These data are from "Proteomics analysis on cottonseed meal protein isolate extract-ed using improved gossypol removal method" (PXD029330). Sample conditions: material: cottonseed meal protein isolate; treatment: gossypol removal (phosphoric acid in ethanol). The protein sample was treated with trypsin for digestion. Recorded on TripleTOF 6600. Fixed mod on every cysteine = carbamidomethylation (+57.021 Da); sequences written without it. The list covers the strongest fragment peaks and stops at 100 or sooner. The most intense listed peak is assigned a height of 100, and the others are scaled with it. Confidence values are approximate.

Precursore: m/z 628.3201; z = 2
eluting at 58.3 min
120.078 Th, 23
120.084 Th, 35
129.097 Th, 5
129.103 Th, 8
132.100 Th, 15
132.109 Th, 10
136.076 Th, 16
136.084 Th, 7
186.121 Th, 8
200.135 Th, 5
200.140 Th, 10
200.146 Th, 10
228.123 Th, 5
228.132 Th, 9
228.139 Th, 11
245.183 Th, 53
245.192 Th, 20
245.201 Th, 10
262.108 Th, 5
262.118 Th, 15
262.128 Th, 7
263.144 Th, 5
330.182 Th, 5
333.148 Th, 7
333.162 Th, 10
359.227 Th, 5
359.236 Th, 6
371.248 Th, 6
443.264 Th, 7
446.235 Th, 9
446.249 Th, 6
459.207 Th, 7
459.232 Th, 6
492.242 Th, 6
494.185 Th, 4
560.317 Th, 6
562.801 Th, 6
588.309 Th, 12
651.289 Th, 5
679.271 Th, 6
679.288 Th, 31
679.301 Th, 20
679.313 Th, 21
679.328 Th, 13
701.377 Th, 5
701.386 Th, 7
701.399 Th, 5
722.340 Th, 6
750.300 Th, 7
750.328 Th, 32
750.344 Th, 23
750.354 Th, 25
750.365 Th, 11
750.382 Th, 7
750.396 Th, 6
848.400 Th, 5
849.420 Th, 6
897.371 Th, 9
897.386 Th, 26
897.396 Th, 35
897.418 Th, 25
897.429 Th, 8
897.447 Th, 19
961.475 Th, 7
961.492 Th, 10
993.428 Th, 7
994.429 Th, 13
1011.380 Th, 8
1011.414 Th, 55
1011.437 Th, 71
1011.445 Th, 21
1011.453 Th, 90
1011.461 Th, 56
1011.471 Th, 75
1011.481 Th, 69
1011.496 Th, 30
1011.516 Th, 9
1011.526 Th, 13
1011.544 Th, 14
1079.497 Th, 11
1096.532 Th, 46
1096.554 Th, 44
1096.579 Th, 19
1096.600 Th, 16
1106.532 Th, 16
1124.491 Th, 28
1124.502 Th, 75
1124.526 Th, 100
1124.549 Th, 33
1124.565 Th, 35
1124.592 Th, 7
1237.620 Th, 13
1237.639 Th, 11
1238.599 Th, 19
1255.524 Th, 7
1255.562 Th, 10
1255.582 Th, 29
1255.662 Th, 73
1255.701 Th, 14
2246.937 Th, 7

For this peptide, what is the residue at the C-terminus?
Leucine or isoleucine [L/I].

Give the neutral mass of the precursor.
First m/z − 1.00728, then × 2: 1254.626 Da.

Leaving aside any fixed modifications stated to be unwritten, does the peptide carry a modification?
The answer is no.

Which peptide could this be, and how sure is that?
GKGSEGYAFNLL
Certainty: 99%
Not ruled out: none in contention

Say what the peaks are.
{"120.078": "immonium F", "132.100": "y1", "136.076": "immonium Y", "186.121": "b2", "245.183": "y2", "330.182": "b4", "359.227": "y3", "446.235": "AFNL internal", "560.317": "y5-NH3", "679.301": "b7", "722.340": "a8", "750.344": "b8", "897.418": "b9", "993.428": "b10-H2O", "994.429": "b10-NH3", "1011.453": "b10", "1096.532": "a11", "1106.532": "b11-H2O", "1124.526": "b11"}

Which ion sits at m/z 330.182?
The peak at m/z 330.182 is b4: the first 4 residues (GKGS), charge 1+.

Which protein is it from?
Vicilin GC72-A (P09799), residues 379 to 390 (shared; other genes: 4).

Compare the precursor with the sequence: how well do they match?
Calc. m/z 628.3195, error +1.0 ppm.

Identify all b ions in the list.
b2, b4, b7, b8, b9, b10 and b11.